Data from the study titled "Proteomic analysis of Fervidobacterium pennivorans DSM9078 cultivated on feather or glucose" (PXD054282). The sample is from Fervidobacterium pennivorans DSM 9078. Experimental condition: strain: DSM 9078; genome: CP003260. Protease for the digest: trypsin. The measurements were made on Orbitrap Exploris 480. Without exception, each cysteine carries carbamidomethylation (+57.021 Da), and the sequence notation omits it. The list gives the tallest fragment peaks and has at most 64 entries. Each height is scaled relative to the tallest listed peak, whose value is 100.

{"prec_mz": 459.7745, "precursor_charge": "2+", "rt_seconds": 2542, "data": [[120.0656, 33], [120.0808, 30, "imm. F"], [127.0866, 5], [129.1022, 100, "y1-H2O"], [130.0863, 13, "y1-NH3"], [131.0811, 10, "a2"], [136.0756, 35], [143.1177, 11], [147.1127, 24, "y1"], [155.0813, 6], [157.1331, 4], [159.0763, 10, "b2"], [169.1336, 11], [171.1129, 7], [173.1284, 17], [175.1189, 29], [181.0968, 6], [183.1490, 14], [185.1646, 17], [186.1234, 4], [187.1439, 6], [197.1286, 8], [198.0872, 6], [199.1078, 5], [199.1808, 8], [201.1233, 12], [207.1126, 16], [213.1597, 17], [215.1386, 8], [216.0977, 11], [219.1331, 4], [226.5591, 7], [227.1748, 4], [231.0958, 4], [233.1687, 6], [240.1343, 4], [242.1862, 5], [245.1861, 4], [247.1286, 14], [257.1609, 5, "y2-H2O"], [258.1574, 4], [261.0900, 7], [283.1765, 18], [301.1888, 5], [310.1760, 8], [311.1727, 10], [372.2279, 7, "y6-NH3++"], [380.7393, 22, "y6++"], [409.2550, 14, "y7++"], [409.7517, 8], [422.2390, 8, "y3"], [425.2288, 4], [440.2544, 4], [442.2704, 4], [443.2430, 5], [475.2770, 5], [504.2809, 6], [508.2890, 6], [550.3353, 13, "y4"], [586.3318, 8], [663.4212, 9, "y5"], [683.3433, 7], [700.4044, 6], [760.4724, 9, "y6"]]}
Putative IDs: {"TGPIKFQK": "99%"}
Mods: none | Elemental formula: C43H71N11O11 | Monoisotopic mass: 917.5335 Da | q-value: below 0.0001 | Taxon: Fervidobacterium pennivorans | Neutral mass: 917.534 Da | Order not fixed by the main ion series: F6-Q7